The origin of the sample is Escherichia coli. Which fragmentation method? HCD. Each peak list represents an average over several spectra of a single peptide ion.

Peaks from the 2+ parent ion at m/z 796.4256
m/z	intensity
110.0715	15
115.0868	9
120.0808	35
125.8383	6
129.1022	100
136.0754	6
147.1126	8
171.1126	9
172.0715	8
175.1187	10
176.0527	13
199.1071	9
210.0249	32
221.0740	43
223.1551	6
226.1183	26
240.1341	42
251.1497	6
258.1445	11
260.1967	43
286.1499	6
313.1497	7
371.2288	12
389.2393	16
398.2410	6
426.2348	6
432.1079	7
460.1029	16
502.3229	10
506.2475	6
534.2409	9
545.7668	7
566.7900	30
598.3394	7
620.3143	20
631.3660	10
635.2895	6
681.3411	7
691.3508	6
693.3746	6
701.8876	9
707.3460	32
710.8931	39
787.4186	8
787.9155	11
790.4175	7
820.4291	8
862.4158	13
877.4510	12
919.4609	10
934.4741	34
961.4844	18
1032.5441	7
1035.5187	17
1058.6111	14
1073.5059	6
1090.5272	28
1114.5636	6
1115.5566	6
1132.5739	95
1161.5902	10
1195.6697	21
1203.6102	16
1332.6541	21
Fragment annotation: [(260.1967, "y2 +KI"), (389.2393, "y3 +E"), (502.3229, "y4 +I"), (631.3660, "y5 +E"), (1058.6111, "y9"), (1195.6697, "y10 +H"), (598.3394, "y10++"), (710.8931, "y12++ +PQ"), (172.0715, "b2 +GN"), (534.2409, "b5 +PQH"), (635.2895, "b6 +T"), (862.4158, "b8 +NL"), (961.4844, "b9 +V"), (1090.5272, "b10 +E"), (545.7668, "b10++"), (1203.6102, "b11 +I"), (1332.6541, "b12 +E"), (371.2288, "y3-H2O"), (701.8876, "y12-H2O++"), (1073.5059, "b10-NH3"), (506.2475, "a5"), (787.4186, "p-H2O++"), (787.9155, "p-NH3++"), (691.3508, "int PQHTNL"), (110.0715, "imm(H)")]
Putative IDs:
#1 GNPQHTNLVEIEKI	0.99
Modified residues: none | Chemical formula: C69H114N20O23 | Species: Escherichia coli | Order not fixed by the main ion series: G1-N2, P3-Q4, N7-L8, K13-I14